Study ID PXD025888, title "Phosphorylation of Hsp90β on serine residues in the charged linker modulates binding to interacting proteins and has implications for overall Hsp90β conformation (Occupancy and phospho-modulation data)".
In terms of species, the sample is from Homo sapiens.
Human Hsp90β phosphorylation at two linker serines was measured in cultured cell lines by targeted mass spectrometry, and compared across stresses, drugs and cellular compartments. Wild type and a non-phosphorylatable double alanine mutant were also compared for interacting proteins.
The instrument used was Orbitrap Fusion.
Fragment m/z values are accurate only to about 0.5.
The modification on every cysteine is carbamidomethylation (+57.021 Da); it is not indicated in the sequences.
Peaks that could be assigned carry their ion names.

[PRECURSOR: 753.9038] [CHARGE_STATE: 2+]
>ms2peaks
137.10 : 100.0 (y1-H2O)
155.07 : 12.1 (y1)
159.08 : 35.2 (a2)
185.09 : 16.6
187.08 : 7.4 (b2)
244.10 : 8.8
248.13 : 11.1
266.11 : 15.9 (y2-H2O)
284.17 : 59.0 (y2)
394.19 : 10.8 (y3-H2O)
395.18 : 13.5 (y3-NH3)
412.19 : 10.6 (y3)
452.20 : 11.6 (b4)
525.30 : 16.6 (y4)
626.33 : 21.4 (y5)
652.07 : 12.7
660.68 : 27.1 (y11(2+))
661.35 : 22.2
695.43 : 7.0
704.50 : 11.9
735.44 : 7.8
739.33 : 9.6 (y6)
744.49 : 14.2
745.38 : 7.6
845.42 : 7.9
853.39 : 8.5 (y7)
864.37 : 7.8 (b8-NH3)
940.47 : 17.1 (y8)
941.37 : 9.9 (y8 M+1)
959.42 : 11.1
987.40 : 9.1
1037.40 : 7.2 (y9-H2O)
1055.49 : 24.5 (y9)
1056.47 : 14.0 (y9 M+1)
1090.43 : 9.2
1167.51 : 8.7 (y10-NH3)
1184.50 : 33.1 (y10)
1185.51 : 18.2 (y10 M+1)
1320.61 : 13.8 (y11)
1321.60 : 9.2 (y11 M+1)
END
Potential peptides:
1) SVK[+8.0142]EDSNLTLQEK[+8.0142] (confidence 0.99)
Molecular formula: C50[13C]12H107N13[15N]4O25 | Theoretical neutral mass: 1505.7908 Da | Bond coverage: 11 of 12 | Protein match: Ras GTPase-activating-like protein IQGAP1 (IQGAP1, P46940) | Taxon: Homo sapiens | Order not fixed by the main ion series: S1-V2